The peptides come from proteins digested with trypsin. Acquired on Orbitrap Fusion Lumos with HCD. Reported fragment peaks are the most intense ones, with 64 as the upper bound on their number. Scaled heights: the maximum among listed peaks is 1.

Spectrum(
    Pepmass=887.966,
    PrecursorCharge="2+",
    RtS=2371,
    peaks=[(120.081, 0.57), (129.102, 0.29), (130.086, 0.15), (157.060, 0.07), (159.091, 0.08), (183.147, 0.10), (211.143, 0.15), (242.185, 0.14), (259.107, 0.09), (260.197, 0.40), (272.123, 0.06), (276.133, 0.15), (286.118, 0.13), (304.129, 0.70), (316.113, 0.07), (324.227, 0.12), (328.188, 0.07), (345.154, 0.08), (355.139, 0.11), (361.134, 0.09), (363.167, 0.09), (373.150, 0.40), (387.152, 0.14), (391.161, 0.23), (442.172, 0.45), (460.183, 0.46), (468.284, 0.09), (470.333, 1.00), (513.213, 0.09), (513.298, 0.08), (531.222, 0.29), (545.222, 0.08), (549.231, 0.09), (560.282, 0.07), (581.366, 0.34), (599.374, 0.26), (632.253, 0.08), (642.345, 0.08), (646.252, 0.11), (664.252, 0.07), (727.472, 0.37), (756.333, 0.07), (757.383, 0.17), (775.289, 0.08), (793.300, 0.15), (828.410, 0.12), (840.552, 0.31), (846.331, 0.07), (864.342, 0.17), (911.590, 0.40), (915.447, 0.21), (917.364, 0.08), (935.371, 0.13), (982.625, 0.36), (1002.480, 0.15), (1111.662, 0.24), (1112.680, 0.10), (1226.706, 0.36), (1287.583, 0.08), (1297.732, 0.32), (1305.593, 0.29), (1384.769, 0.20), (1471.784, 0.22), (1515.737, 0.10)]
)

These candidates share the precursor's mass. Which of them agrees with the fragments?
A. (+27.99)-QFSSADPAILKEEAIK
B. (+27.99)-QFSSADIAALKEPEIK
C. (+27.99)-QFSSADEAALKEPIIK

C - (+27.99)-QFSSADEAALKEPIIK.

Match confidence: highly likely, 90%
Peak assignments: imm. F (120.081) | y(1)-H2O (129.102) | y(1)-NH3 (130.086) | b(1) (157.060) | int PI-CO (183.147) | int PI (211.143) | y(2)-H2O (242.185) | y(2) (260.197) | int EAA (272.123) | a(2) (276.133) | b(2)-H2O (286.118) | b(2) (304.129) | int ADE (316.113) | int PII (324.227) | int SSAD (361.134) | a(3) (363.167) | b(3)-H2O (373.150) | int ADEA (387.152) | b(3) (391.161) | b(4)-H2O (460.183) | int LKEP (468.284) | y(4) (470.333) | b(5)-H2O (531.222) | b(5) (549.231) | y(5)-H2O (581.366) | y(5) (599.374) | b(6)-H2O (646.252) | b(6) (664.252) | y(6) (727.472) | b(7)-H2O (775.289) | b(7) (793.300) | y(7) (840.552) | b(8)-H2O (846.331) | b(8) (864.342) | y(8) (911.590) | b(9)-H2O (917.364) | b(9) (935.371) | y(9) (982.625) | y(10) (1111.662) | y(11) (1226.706) | b(12)-H2O (1287.583) | y(12) (1297.732) | b(12) (1305.593) | y(13) (1384.769) | y(14) (1471.784) | b(14) (1515.737)